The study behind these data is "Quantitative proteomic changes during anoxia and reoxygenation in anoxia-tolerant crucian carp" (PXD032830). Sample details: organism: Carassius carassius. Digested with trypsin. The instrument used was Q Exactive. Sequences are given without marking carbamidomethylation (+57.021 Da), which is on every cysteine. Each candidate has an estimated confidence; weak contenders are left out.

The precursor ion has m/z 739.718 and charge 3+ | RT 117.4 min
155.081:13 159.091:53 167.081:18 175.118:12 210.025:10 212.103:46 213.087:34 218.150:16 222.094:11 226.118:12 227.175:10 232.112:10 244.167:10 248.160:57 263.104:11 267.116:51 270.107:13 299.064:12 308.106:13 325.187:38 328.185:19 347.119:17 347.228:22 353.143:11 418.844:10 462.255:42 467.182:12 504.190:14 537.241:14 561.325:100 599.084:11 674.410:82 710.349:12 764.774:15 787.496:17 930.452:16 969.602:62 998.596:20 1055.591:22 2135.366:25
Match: KIWCFGPDGTGPNILVDVTK
Confidence: 90%
Molecular formula: C101H157N25O29S
Calculated monoisotopic mass: 2216.1300 Da
Share of listed intensity explained: 62%
Cleavages seen: 8 of 19
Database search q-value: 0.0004
Order not fixed by the main ion series: K1-T10, P12-N13, T19-K20
Assignments: 248.160 is y2 | 347.228 is y3 | 462.255 is y4 | 561.325 is y5 | 674.410 is y6 | 787.496 is y7 | 998.596 is y9 | 1055.591 is y10 | 155.081 is int. GP | 212.103 is int. PN | 213.087 is int. PD | 227.175 is int. IL | 270.107 is int. GPD | 308.106 is int. CF | 325.187 is int. PNI | 328.185 is int. LVD | 347.119 is int. WC | 159.091 is imm. W